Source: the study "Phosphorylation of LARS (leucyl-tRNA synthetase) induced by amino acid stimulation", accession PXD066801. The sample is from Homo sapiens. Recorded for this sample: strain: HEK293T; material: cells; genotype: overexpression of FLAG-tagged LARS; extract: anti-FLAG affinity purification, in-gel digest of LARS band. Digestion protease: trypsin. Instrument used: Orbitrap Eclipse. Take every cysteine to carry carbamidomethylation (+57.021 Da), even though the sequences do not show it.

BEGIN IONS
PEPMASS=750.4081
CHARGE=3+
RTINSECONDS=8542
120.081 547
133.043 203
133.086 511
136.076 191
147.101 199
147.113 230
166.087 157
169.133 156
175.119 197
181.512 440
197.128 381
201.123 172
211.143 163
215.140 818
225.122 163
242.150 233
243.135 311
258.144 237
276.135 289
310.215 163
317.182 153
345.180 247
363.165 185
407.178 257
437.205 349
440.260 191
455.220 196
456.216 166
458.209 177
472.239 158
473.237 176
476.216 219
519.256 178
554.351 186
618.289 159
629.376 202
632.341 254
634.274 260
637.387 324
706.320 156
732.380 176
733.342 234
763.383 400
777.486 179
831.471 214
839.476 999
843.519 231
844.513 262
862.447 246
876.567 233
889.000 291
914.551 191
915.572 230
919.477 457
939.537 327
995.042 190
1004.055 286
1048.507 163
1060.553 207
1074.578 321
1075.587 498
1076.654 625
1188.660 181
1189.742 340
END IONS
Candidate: ELETVCNDVLSLLDKFLIK
Estimated confidence: 90%
PTMs: only the fixed ones; Formula: C101H169N23O32S; Theoretical neutral mass: 2248.2025 Da; Mass error: -0.0 ppm; Explained intensity: 33%; Backbone bonds with an ion: 8 of 18; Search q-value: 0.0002; Protein: 14-3-3 protein eta (YWHAH, Q04917); Species: Homo sapiens; Order not fixed by the main ion series: E1-L2, C6-V9, S11-L12, L13-I18
Ions assigned: 839.476 [y14++] | 215.140 [a2+] | 1076.654 [y9+] | 120.081 [imm F] | 1189.742 [y10+] | 939.537 [y16++] | 243.135 [b2+] | 889.000 [y15++] | 1004.055 [y17++] | 876.567 [y7+] | 147.113 [y1+] | 133.043 [imm C(cam)] | 455.220 [b4-H2O+] | 995.042 [y17-H2O++] | 225.122 [b2-H2O+]
Probable second peptide in the scan: ISDGVVLFIDAAEGVMLNTER (3+), giving 175.119 [y1+] | 201.123 [b2+] | 472.239 [b5+] | 519.256 [y4+] | 632.341 [y5+] | 763.383 [y6+] | 862.447 [y7+] | 1048.507 [y9+]